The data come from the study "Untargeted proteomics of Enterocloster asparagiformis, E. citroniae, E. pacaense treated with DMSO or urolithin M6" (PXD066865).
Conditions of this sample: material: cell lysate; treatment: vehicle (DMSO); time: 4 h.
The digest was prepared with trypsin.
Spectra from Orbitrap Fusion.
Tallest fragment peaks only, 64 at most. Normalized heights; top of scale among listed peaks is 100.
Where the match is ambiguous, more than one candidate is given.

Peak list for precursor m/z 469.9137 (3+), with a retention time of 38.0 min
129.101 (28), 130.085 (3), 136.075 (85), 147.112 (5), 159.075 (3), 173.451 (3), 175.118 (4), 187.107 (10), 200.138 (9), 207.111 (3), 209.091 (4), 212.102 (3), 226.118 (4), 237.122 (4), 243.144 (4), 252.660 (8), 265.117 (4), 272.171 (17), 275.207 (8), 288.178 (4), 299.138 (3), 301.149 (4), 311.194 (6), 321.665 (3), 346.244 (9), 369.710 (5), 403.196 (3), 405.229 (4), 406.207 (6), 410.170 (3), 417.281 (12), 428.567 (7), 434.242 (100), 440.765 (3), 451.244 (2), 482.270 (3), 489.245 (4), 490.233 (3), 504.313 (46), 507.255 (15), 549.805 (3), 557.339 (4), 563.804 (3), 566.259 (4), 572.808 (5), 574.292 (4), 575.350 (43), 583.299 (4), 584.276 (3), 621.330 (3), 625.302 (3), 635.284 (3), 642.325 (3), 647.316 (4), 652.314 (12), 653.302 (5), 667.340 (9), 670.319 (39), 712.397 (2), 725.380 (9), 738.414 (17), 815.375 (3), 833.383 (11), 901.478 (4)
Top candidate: NKYTYYASAAKK [secure]
PTMs: none
Theoretical neutral mass: 1406.7194 Da
Precursor error: -0.1 ppm
Bond coverage: 10 of 11
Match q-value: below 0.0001
Matched peaks: 129.101 -> y(1)-H2O | 130.085 -> y(1)-NH3 | 136.075 -> imm(Y) | 147.112 -> y(1) | 159.075 -> int. AS | 200.138 -> int. AK | 226.118 -> b(2)-NH3 | 237.122 -> int. YT-CO | 243.144 -> b(2) | 252.660 -> y(5) 2+ | 265.117 -> int. YT | 275.207 -> y(2) | 288.178 -> y(6) 2+ | 301.149 -> int. ASAA | 346.244 -> y(3) | 369.710 -> y(7) 2+ | 406.207 -> b(3) | 417.281 -> y(4) | 451.244 -> y(8) 2+ | 489.245 -> b(4)-H2O | 490.233 -> b(4)-NH3 | 504.313 -> y(5) | 507.255 -> b(4) | 557.339 -> y(6)-H2O | 574.292 -> y(10)-H2O 2+ | 575.350 -> y(6) | 583.299 -> y(10) 2+ | 642.325 -> a(5) | 652.314 -> b(5)-H2O | 670.319 -> b(5) | 738.414 -> y(7) | 815.375 -> b(6)-H2O | 833.383 -> b(6) | 901.478 -> y(8)